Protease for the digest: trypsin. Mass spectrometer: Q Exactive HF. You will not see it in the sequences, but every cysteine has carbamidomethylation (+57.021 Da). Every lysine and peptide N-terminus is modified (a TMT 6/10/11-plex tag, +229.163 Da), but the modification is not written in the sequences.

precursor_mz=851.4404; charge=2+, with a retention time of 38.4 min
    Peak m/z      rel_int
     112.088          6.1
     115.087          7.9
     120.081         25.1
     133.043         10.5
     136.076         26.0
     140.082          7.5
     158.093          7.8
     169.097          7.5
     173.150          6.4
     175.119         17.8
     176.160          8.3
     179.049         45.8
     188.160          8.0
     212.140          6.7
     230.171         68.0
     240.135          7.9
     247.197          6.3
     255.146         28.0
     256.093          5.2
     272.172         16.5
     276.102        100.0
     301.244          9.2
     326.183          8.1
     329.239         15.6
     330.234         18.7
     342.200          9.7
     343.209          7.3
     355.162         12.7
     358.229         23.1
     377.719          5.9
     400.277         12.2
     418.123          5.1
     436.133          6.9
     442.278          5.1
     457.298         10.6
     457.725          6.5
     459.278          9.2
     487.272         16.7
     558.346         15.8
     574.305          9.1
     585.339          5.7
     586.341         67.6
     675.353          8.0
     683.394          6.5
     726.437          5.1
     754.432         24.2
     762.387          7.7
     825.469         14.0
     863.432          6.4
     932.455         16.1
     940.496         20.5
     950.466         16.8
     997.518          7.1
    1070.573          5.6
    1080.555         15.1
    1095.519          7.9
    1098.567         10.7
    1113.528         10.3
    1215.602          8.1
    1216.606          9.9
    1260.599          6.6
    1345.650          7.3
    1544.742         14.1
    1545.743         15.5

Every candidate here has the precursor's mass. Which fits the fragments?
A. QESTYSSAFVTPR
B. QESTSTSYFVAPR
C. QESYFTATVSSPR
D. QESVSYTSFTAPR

Chosen: B (QESTSTSYFVAPR). b and y ions matched in the spectrum: 7 for A, 15 for B, 6 for C and 7 for D.

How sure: confident
Marked peaks: 175.119 is y1+ | 272.172 is y2+ | 343.209 is y3+ | 442.278 is y4+ | 940.496 is y8+ | 1215.602 is y11+ | 358.229 is b1+ | 487.272 is b2+ | 574.305 is b3+ | 675.353 is b4+ | 762.387 is b5+ | 863.432 is b6+ | 950.466 is b7+ | 1113.528 is b8+ | 1260.599 is b9+ | 158.093 is y1-NH3+ | 255.146 is y2-NH3+ | 326.183 is y3-NH3+ | 932.455 is b7-H2O+ | 1095.519 is b8-H2O+ | 330.234 is a1+ | 459.278 is a2+ | 112.088 is immonium R-NH3 | 120.081 is immonium F | 136.076 is immonium Y | 230.171 is tag ion | 1216.606 is y11+ 13C